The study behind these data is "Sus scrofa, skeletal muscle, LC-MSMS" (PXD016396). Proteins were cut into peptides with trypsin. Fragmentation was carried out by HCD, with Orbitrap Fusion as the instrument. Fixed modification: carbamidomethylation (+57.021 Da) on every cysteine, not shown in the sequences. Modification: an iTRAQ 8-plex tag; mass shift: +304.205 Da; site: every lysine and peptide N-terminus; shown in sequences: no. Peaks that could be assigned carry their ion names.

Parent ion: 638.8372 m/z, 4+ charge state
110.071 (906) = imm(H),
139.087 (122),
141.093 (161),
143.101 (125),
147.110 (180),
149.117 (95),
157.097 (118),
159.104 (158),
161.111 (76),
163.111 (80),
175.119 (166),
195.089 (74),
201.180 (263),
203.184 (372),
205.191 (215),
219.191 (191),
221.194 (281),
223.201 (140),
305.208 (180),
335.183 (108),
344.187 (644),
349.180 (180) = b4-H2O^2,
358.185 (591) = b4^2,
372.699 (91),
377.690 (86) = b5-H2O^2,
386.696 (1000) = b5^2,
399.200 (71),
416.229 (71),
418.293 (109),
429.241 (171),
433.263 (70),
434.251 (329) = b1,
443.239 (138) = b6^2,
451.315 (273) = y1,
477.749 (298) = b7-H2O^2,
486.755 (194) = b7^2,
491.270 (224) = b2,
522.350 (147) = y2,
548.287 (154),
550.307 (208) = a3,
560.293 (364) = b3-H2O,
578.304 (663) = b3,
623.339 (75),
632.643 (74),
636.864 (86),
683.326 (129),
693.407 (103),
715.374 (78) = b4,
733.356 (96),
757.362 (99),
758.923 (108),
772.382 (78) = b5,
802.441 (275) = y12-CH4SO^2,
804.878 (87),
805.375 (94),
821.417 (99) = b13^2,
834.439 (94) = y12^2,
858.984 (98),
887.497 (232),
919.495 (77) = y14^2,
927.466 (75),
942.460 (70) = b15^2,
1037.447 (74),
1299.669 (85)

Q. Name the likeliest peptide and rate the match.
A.
* EGSHGLSMLGRPDIEM[Oxidation]AK, probability 95%

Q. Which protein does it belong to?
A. Nebulin isoform 3 (A0A481BBQ7), residues 5740 to 5757 (shared; other genes: 73).

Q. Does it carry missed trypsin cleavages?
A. No missed cleavages.

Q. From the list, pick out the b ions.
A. b1, b2, b3, b4, b5, b6, b7, b13 and b15.